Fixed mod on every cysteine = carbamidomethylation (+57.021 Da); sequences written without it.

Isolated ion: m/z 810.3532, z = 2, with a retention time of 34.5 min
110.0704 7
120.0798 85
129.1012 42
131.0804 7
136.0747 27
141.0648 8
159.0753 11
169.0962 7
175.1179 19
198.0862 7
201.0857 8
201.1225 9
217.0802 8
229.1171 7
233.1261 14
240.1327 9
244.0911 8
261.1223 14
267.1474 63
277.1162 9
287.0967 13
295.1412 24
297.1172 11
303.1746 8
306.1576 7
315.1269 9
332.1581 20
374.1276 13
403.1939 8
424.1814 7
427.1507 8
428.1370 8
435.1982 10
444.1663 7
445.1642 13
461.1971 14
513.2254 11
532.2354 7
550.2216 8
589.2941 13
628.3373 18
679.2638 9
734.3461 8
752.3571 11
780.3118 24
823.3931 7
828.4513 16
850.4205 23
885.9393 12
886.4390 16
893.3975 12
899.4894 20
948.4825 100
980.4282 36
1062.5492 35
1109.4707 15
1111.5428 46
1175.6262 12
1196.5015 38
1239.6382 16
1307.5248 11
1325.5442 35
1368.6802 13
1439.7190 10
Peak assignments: 175.1179 is y1, 306.1576 is y2, 435.1982 is y3, 550.2216 is y4, 679.2638 is y5, 780.3118 is y6, 893.3975 is y7, 980.4282 is y8, 1109.4707 is y9, 1196.5015 is y10, 1325.5442 is y11, 295.1412 is b2, 424.1814 is b3, 1307.5248 is y11-H2O, 267.1474 is a2, 120.0798 is F immonium
Peptide call: FFESESLTEDEMR
Estimated probability: 0.99
Molecular formula: C69H102N16O27S
Intensity explained: 36%
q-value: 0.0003
Precursor neutral mass: 1618.692 Da
Order not shown by the fragments: none
Probably mixed in: ASGNDIVAPYAEKYPNSTFVAGR [z=3] - 159.0753 is b2, 303.1746 is y3, 445.1642 is b5, 948.4825 is y9, 1111.5428 is y10, 1239.6382 is y11, 1368.6802 is y12, 1439.7190 is y13

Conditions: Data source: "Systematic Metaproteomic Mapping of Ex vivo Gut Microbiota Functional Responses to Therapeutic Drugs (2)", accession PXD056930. Experimental condition: organism: human gut metagenome; material: feces (ex vivo cultured gut microbiota). The digestion used trypsin. Run on Orbitrap Exploris 480, fragmented with HCD.